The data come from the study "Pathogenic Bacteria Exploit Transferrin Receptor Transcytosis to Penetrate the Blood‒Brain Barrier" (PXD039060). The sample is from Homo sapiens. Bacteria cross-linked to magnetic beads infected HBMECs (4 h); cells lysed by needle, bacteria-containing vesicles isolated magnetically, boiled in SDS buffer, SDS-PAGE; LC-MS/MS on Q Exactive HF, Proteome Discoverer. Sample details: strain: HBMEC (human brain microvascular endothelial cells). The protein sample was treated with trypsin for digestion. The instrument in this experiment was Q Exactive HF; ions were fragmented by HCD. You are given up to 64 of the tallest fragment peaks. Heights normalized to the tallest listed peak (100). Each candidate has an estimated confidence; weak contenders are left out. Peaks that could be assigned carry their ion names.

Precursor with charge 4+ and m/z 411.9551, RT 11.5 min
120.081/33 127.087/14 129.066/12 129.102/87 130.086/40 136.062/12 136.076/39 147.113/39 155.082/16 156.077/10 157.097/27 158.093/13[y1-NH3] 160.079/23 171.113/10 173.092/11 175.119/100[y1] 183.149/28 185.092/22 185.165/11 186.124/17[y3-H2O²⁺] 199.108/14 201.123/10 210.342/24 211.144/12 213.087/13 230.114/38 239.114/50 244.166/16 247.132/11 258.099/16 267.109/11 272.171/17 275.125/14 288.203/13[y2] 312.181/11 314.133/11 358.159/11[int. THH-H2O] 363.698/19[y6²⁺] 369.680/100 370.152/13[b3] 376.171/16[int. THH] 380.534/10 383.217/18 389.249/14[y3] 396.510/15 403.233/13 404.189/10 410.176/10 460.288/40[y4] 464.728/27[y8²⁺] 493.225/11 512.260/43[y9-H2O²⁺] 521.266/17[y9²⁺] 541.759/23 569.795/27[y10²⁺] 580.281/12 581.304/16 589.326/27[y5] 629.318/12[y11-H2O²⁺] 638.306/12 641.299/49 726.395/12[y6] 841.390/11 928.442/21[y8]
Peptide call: MTHHPISDHEATLR 99%
Modifications: none
Molecular formula: C69H109N23O22S
Monoisotopic mass: 1643.7838 Da
Mass error: +4.5 ppm
Matched intensity: 30%
Bond coverage: 10 of 13
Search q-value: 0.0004
Observed mass: 1643.791 Da
Termini: one end was not made by the enzyme
Residues the ladder does not order: M1-H3, S7-D8